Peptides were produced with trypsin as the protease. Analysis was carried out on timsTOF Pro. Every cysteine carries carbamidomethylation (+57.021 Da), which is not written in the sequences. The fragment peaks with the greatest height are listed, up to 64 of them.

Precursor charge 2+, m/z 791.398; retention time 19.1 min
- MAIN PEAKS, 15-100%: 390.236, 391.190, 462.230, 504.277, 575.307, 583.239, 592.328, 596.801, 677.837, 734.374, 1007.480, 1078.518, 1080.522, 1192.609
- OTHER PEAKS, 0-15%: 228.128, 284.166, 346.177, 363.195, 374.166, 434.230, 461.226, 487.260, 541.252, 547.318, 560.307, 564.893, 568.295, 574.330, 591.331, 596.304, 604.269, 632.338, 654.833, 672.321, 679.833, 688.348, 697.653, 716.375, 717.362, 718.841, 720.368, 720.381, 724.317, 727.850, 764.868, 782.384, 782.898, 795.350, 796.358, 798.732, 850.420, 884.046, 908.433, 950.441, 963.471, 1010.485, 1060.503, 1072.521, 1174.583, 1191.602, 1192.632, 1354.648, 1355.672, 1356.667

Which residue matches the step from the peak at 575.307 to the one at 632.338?
gap=57.031; residue=glycine (G); residue mass=57.021

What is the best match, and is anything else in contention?
#1 NIYLAGTEEGHIHK (prob. 99%)

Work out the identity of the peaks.
284.166 y2 | 363.195 a3 | 374.166 b3-NH3 | 390.236 internal IYL | 391.190 b3 | 504.277 b4 | 547.318 a5 | 575.307 b5 | 591.331 y5 | 596.304 y11²⁺ | 632.338 b6 | 677.837 y12²⁺ | 720.381 y6 | 734.374 y13²⁺ | 782.384 precursor-H2O²⁺ | 1007.480 y9 | 1060.503 y10-H2O | 1078.518 y10 | 1174.583 y11-NH3 | 1191.602 y11 | 1354.648 y12

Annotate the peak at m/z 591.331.
It is y5 at m/z 591.331: the last 5 residues (GHIHK), charge 1+.

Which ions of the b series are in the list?
b3, b4, b5 and b6.

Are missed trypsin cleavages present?
There are none.

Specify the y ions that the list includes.
y2, y5, y6, y9, y10, y11, y12 and y13.